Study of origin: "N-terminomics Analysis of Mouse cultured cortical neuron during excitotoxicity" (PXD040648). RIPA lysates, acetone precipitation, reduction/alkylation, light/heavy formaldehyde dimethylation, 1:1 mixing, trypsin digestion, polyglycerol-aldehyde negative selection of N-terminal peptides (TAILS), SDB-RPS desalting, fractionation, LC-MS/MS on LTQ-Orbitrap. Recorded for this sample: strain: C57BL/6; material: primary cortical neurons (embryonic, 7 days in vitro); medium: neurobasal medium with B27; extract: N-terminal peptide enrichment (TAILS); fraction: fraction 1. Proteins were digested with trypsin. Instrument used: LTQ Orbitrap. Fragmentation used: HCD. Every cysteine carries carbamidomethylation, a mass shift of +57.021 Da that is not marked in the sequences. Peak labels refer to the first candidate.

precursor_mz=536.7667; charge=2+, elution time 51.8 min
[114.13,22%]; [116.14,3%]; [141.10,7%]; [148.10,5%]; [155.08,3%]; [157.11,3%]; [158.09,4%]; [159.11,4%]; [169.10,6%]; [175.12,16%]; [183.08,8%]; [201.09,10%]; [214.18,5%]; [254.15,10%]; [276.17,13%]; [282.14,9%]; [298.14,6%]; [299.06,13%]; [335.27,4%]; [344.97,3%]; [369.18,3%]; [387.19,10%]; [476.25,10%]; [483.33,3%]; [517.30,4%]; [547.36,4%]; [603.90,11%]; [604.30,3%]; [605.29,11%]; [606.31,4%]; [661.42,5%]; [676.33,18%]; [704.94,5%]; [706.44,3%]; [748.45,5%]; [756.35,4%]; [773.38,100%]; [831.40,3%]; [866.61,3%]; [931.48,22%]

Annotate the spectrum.
y1 = 175.12; y2 = 276.17; y4 = 476.25; y5 = 605.29; y6 = 676.33; y7 = 773.38; y7 2+ = 387.19; b2 = 201.09; y1-H2O = 157.11; y1-NH3 = 158.09; y7-NH3 = 756.35; b2-H2O = 183.08; b3-H2O = 282.14; internal-PA-CO = 141.10; internal-PA = 169.10; internal-PAE = 298.14; internal-PAEA = 369.18

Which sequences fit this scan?
[Acetyl]-ASVPAEAETR
Confidence in the match: secure

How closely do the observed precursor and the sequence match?
Calculated m/z 536.7671 implies an error of -0.8 ppm.

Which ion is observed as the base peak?
The ion observed at m/z 773.38 is y7. It represents the last 7 residues (PAEAETR), charge 1+.

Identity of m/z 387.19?
m/z 387.19 is labelled y7 2+, which refers to the last 7 residues (PAEAETR), charge 2+.

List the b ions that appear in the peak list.
b2.